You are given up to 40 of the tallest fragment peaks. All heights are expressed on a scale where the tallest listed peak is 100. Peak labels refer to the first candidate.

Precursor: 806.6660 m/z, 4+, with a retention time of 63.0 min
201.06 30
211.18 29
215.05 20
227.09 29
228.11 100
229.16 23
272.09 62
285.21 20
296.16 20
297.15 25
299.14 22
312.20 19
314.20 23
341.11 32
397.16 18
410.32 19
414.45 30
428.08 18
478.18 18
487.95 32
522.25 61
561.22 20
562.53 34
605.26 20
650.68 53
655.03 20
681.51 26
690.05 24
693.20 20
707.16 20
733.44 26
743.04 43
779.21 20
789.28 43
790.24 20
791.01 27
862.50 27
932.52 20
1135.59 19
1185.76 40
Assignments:
228.11 b_2
1185.76 y_20(2+)
487.95 y_8(2+)
341.11 b_3
414.45 y_7(2+)
791.01 y_20(3+)
690.05 y_6
561.22 y_5
ID: LNLAEVTLTLDNDDHFLPIDFHEVSVTR, 0.90
Modifications: none
Calculated mass: 3222.6197 Da
Precursor mass error: +4.7 ppm
Matched intensity: 26%
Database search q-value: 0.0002
From protein: Chromosome partition protein Smc (smc, P51834)
Protein positions: 75-102
Protein's organism: Bacillus subtilis
Precursor neutral mass: 3222.635 Da

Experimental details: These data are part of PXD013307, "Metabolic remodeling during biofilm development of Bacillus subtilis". The material is from Bacillus subtilis subsp. subtilis NCIB 3610 = ATCC 6051 = DSM 10. Recorded for this sample: strain: NCIB 3610; material: pellicle biofilm cells; time: 28 h. Digestion enzyme: trypsin. Tandem mass spectra were obtained by HCD. Fragment tolerance: 0.5 m/z.